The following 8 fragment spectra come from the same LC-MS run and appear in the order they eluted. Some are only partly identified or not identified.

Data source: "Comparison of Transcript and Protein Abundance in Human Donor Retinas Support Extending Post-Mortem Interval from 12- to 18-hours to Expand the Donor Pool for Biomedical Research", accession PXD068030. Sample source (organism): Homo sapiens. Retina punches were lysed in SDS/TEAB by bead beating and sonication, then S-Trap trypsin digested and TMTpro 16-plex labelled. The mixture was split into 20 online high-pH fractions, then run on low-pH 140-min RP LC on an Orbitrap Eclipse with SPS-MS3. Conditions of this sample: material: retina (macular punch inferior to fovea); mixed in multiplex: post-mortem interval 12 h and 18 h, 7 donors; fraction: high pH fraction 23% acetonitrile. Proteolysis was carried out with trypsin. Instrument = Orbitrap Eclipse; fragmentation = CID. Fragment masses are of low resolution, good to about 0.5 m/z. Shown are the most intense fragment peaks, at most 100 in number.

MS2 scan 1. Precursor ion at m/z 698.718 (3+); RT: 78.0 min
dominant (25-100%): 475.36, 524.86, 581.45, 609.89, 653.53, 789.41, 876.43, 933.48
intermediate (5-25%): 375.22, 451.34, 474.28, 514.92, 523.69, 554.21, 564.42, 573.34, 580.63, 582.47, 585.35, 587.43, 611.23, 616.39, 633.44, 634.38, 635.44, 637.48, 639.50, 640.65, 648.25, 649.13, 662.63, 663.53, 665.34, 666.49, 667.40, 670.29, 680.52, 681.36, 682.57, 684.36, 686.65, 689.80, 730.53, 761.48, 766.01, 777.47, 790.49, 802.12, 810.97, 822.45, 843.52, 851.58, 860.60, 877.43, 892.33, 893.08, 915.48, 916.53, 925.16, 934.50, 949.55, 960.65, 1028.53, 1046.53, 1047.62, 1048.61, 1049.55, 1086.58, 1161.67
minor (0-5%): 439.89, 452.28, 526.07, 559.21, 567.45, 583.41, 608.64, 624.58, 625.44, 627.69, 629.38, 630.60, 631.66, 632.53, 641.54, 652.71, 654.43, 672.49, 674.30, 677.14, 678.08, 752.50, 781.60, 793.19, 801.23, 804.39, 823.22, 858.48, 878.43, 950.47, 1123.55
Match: (tmtpro)-ESIPFAVIGSN(deam)TVVEAR
Reliability: 98%
Also possible: -
Peak labels: b(7)++ 524.86 | b(8)++ 581.45 | b(9)++ 609.89 | y(9) 933.48 | b(6)++ 475.36 | b(10)++ 653.53 | y(7) 789.41 | y(8) 876.43 | b(14)++ 860.60 | b(13)-H2O++ 802.12 | y(9)-H2O 915.48 | b(7) 1048.61 | b(3) 634.38 | y(9) M+1 934.50 | y(4) 474.28 | y(5) 573.34 | b(6) 949.55 | y(10) 1046.53 | y(3) 375.22 | b(15)++ 925.16 | y(10)++ 523.69 | b(8) 1161.67 | b(3)-H2O 616.39 | y(8) M+1 877.43 | y(7) M+1 790.49 | y(10) M+1 1047.62 | b(7) M+1 1049.55 | y(9)-H2O M+1 916.53 | b(3) M+1 635.44 | y(6) 674.30 | b(6) M+1 950.47

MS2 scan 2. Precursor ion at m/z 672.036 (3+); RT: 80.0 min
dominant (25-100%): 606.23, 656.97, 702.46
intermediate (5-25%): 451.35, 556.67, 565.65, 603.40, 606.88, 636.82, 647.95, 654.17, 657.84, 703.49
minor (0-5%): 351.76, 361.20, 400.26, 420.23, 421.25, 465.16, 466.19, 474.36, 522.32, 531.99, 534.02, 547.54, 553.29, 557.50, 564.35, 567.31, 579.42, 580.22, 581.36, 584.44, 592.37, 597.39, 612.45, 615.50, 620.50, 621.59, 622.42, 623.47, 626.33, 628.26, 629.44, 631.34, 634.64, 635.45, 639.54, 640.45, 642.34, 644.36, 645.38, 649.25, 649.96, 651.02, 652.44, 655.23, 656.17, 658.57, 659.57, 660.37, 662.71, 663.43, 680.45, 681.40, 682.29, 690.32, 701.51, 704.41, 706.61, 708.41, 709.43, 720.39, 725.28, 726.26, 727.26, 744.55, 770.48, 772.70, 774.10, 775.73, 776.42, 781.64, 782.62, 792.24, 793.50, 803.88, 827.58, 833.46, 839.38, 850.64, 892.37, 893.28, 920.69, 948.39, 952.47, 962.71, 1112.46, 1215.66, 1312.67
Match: (tmtpro)-QGIVPPGLTEN(deam)ELWR
Reliability: 55%
Also possible: -
Peak labels: y(11)++ 656.97 | b(4) 702.46 | b(4) M+1 703.49 | y(11) 1312.67 | b(14)++ 920.69 | b(9)++ 584.44 | b(13)++ 827.58 | y(2) 361.20 | y(7) 948.39 | b(8)++ 534.02

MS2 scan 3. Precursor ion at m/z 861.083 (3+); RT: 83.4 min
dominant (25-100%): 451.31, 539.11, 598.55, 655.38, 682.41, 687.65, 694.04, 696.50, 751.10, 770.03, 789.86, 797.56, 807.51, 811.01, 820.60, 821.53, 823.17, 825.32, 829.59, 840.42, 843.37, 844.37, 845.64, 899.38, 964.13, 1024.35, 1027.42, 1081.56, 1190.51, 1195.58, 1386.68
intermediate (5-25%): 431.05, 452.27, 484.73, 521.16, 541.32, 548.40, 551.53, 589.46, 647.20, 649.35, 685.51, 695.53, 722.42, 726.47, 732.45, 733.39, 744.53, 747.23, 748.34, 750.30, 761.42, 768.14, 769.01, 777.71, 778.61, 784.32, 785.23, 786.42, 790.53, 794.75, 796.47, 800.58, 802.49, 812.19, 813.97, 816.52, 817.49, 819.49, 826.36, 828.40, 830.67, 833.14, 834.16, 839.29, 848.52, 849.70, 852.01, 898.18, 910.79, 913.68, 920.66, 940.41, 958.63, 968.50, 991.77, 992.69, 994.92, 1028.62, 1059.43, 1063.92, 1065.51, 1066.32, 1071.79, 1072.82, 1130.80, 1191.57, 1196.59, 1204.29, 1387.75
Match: (tmtpro)-M(ox)VMNN(deam)GLNPVYNEESFVFR
Reliability: 70%
Also possible: (tmtpro)-M(ox)VMN(deam)NGLNPVYNEESFVFR, 20%
Too few site-determining ions to place the modification firmly.
Peak labels under the best match: y(11)++ 694.04 | b(8) 1195.58 | y(12)++ 751.10 | y(11) 1386.68 | y(9) 1190.51 | b(10)++ 696.50 | y(8) 1027.42 | y(5) 655.38 | b(7) 1081.56 | b(3) 682.41 | y(13)++ 807.51 | b(14)++ 964.13 | b(4) 796.47 | b(17)++ 1130.80 | b(6) 968.50 | b(18)++ 1204.29 | b(8) M+1 1196.59 | y(6) 784.32 | y(18)++ 1065.51 | y(11) M+1 1387.75 | y(9) M+1 1191.57

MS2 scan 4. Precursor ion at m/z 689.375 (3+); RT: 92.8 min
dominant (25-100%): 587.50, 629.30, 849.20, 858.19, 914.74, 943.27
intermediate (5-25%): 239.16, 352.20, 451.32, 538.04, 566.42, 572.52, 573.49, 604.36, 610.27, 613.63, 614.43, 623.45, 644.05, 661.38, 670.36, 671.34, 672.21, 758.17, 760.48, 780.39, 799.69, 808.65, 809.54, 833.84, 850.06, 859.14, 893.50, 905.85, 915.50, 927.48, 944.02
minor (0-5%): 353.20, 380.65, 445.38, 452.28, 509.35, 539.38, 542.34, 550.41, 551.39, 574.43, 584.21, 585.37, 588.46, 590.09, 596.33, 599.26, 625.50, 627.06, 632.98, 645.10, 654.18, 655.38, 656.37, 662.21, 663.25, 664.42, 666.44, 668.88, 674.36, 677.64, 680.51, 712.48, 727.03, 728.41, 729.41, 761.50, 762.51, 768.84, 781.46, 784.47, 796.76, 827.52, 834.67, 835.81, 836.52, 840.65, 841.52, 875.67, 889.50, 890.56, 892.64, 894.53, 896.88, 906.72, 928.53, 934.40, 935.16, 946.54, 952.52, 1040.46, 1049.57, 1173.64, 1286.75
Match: (tmtpro)-LGDAVEQGVINNTVLGY
Reliability: 90%
Also possible: -
Peak labels: b(14)-H2O++ 849.20 | b(15)++ 914.74 | b(14)++ 858.19 | b(16)++ 943.27 | b(9)++ 587.50 | b(13)++ 808.65 | b(8)++ 538.04 | y(4) 451.32 | b(10)++ 644.05 | y(3) 352.20 | y(2) 239.16 | b(13)-H2O++ 799.69 | y(8) 893.50 | b(5) 760.48 | b(4) 661.38 | y(7) 780.39 | y(4) M+1 452.28 | y(8) M+1 894.53 | b(6) 889.50 | b(4) M+1 662.21 | b(9) 1173.64 | y(3) M+1 353.20 | b(5) M+1 761.50 | y(6) 666.44 | y(7) M+1 781.46 | b(6) M+1 890.56 | b(10) 1286.75 | y(10) 1049.57

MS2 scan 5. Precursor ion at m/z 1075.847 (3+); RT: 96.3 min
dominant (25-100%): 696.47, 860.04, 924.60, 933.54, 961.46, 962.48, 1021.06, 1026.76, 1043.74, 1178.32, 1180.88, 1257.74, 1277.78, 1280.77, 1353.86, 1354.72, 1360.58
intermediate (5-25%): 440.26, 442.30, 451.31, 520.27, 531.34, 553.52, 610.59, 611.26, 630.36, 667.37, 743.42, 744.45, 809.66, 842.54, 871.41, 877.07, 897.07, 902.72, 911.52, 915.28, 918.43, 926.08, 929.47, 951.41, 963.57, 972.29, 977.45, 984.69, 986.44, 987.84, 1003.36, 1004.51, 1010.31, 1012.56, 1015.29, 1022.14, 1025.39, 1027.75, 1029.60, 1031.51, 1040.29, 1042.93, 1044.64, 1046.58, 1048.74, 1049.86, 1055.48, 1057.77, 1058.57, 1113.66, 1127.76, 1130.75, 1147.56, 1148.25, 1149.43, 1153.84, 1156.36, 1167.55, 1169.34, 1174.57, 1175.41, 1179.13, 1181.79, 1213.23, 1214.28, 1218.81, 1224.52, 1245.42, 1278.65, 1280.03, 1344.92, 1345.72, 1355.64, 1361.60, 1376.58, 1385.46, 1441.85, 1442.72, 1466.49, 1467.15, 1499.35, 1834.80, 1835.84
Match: (tmtpro)-HPPENIIDGNPETFWTTTGM(ox)FPQEF
Reliability: 99%
Also possible: -
Peak labels: b(21)++ 1353.86 | b(15)++ 1026.76 | b(10)++ 696.47 | b(14)++ 933.54 | b(14)-H2O++ 924.60 | b(13)++ 860.04 | y(11) 1360.58 | b(9) 1277.78 | b(18)++ 1178.32 | y(10) 1174.57 | b(12)++ 809.66 | b(18)-H2O++ 1169.34 | y(7) 871.41 | y(11) M+1 1361.60 | y(4) 520.27 | b(20)++ 1280.03 | y(10) M+1 1175.41 | b(23)++ 1466.49 | b(21)-H2O++ 1344.92 | y(15) M+1 1835.84 | y(15) 1834.80 | y(9)-H2O 1055.48 | b(17)++ 1127.76 | b(5)++ 440.26 | b(9) M+1 1278.65 | y(5) 667.37 | b(7)++ 553.52 | b(1) 442.30 | y(8) 972.29

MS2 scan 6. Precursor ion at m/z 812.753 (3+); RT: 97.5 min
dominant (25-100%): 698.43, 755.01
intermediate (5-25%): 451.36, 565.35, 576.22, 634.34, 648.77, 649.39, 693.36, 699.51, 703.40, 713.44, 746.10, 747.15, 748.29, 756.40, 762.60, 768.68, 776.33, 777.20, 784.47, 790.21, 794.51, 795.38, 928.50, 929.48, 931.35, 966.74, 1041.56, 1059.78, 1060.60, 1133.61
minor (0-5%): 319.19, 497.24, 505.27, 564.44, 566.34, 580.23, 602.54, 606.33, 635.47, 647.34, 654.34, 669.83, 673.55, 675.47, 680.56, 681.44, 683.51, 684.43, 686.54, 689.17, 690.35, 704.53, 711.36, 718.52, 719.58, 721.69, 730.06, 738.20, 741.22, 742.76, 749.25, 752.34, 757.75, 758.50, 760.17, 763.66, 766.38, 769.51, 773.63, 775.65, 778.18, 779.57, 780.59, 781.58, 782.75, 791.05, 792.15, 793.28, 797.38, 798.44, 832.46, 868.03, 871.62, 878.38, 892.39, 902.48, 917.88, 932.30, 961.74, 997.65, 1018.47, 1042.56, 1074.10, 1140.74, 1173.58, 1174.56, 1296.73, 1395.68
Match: (tmtpro)-EGLVEGEDYVLLPAAAWHY
Reliability: 90%
Also possible: -
Peak labels: b(10)++ 698.43 | b(11)++ 755.01 | y(8) 928.50 | b(9)++ 648.77 | y(9) 1041.56 | b(17)++ 1059.78 | b(16)++ 966.74 | b(4) 703.40 | b(8) 1133.61 | y(8) M+1 929.48 | y(9) M+1 1042.56 | y(5) 647.34 | y(2) 319.19 | b(5) 832.46 | y(3) 505.27 | b(4) M+1 704.53 | y(10) 1140.74 | b(10) 1395.68 | b(9) 1296.73 | b(7) 1018.47

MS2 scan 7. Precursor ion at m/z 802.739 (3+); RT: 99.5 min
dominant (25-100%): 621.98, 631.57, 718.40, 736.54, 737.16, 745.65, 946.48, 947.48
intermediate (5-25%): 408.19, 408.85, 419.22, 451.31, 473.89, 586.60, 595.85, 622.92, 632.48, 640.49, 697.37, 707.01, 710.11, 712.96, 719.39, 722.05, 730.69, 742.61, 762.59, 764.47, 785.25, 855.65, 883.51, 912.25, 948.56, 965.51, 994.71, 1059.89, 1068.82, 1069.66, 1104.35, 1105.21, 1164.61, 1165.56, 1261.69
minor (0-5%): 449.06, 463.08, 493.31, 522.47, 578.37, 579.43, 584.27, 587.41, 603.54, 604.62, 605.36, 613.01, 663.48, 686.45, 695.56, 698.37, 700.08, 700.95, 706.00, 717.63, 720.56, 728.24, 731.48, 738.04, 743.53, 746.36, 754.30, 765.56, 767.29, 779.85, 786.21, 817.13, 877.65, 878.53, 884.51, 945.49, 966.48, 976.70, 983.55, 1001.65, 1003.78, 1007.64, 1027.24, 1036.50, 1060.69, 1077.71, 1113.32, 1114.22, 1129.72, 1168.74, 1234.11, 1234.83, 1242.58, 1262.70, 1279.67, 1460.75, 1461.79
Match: (tmtpro)-NPSDPMPQAPALWIETTAY
Reliability: 90%
Also possible: -
Peak labels: b(6) 946.48 | b(9)++ 621.98 | b(4) 718.40 | b(6) M+1 947.48 | b(18)-H2O++ 1104.35 | b(17)-H2O++ 1068.82 | b(5)++ 408.19 | b(13)++ 855.65 | b(6)++ 473.89 | b(4) M+1 719.39 | y(6) 697.37 | b(12)++ 762.59 | y(10) 1164.61 | y(7) 883.51 | b(1) 419.22 | y(10) M+1 1165.56 | y(5) 584.27 | b(9) 1242.58 | y(13) 1460.75 | y(6) M+1 698.37 | y(7) M+1 884.51 | y(13) M+1 1461.79

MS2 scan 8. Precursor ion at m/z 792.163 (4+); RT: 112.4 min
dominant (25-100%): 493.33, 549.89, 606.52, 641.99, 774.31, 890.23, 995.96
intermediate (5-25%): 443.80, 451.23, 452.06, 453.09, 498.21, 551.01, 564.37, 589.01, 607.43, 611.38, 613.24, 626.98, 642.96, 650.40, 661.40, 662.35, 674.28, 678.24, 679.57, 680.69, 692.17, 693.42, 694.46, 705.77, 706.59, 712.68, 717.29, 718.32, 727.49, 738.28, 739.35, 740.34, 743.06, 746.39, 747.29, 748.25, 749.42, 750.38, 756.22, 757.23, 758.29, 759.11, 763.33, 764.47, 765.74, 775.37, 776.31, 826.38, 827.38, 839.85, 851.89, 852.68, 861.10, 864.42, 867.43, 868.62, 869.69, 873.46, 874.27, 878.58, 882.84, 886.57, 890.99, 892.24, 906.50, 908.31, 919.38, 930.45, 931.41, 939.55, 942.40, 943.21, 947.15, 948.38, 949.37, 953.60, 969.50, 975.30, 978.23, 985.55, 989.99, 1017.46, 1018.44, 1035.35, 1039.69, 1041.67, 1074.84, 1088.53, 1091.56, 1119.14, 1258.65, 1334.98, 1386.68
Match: (tmtpro)-VQEPGAVLLAQPGEALAEASGDFISTQY
Reliability: 90%
Also possible: -
Peak labels: b(10)++ 641.99 | b(9)++ 606.52 | b(8)++ 549.89 | b(7)++ 493.33 | y(8) 930.45 | b(6) 886.57 | y(4) 498.21 | b(3) 661.40 | y(8) M+1 931.41 | y(9) 1017.46 | b(24)++ 1334.98 | b(7) 985.55 | b(17)++ 975.30 | y(5) 611.38 | b(16)++ 939.55 | b(18)++ 1039.69 | b(3) M+1 662.35 | y(10) 1088.53 | y(7) 873.46